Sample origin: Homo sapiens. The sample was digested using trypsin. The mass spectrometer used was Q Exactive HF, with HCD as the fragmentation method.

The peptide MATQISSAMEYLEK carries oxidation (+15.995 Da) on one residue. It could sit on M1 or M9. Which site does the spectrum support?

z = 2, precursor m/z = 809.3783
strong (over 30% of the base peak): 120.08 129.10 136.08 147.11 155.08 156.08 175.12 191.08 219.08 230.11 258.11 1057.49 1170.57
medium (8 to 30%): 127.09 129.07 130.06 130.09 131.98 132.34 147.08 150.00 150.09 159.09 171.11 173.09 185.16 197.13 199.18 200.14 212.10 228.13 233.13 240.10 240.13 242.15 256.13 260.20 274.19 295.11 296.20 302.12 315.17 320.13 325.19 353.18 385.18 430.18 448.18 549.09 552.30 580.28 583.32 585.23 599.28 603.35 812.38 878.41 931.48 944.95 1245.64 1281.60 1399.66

b2 at 219.08, y9 at 1057.49 and y10 at 1170.57 can be explained by M1 but not by M9. The position is M1, as in M(+15.99)ATQISSAMEYLEK.

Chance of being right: 0.98
Annotation:
129.10 y1-H2O
130.09 y1-NH3
136.08 immonium Y
147.11 y1
155.08 b2-CH4SO
191.08 a2
219.08 b2
256.13 b3-CH4SO
302.12 b3-H2O
320.13 b3
430.18 b4-H2O
448.18 b4
552.30 y4
812.38 y6
1057.49 y9
1170.57 y10
1281.60 y11-NH3